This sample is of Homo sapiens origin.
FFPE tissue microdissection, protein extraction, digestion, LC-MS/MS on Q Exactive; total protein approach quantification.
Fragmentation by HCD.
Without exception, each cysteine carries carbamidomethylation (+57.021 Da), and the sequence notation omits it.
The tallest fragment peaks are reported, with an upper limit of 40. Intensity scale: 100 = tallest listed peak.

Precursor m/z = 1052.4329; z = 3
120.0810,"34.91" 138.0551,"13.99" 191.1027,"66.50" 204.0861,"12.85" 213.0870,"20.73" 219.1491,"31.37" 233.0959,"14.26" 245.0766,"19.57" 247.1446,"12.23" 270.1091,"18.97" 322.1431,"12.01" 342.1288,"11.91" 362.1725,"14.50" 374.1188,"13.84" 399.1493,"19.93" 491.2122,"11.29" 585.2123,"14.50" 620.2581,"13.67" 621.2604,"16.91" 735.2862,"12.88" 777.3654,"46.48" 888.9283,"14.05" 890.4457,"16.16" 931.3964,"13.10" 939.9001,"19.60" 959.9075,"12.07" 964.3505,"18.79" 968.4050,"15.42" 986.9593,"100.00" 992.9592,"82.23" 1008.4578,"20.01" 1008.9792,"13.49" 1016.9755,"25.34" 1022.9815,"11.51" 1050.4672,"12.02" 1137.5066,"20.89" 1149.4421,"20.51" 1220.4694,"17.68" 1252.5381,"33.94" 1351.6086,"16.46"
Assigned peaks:
y2	191.10
y3	322.14
y6	621.26
y7	777.37
y8	890.45
y9	1050.47
y10	1137.51
y11	1252.54
y12	1351.61
y17^2+	939.90
y18^2+	968.41
b2	247.14
b3	362.17
b4	491.21
b5	620.26
b6	735.29
b9	964.35
b11	1149.44
b12	1220.47
y17-NH3^2+	931.40
y18-NH3^2+	959.91
a2	219.15
PD internal	213.09
MT internal	233.10
DE internal	245.08
GPD internal	270.11
PDE internal	342.13
DEE internal	374.12
GPDE internal	399.15
imm(F)	120.08
Ranked matches: {"FVDEEDGGDGQAGPDEGEVDSCLRQGNMTA": "high, 99%"}
PTMs: only the fixed ones
Monoisotopic mass: 3154.2728 Da
Mass error: +1.3 ppm
Matched intensity: 66%
Residues whose order the peaks leave open: F1-V2, G7-D9, G10-Q11, P14-E18, Q25-N27, T29-A30